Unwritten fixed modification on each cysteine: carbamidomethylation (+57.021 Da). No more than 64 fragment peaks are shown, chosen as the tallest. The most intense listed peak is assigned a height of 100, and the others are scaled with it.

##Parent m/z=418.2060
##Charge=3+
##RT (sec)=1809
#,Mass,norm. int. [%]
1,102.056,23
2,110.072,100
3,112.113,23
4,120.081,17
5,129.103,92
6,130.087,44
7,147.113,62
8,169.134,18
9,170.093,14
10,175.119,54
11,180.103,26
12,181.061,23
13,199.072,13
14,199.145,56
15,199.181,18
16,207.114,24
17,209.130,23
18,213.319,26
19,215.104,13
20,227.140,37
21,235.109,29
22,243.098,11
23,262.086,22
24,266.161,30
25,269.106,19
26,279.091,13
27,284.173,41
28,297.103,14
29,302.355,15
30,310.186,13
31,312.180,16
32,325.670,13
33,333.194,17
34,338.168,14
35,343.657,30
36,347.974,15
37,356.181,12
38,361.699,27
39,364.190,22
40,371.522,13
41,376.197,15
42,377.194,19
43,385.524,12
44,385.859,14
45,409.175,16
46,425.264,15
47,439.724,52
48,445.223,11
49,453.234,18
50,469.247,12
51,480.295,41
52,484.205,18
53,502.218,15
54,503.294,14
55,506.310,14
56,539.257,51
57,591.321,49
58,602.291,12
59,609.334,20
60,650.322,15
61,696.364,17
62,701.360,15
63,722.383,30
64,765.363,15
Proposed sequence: NM(ox)LLDM(ox)NNKK (confidence 0.90)
PTMs: oxidation on M2 and oxidation on M6
Matched intensity: 21%
Cleavages seen: 6 of 9
Protein: Small ribosomal subunit protein uS3m (VAR1, P02381)
Position in protein: 40-49
Precursor neutral mass: 1251.596 Da
Stretches of unproven order: N1-M2, N7-K9
Peak annotations: 129.103: y1-H2O | 130.087: y1-NH3 | 147.113: y1 | 262.086: b2 | 325.670: y5 2+ | 439.724: y7 2+ | 503.294: y4 | 701.360: y6-CH4SO | 765.363: y6

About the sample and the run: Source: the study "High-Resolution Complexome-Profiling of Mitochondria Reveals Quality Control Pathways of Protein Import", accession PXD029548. Sample: Saccharomyces cerevisiae. Sample details: material: isolated mitochondria; extract: digitonin-solubilised protein complexes, blue native gel slice; fraction: gel slice 113. The protease here was trypsin. Instrument used: Orbitrap Exploris 480.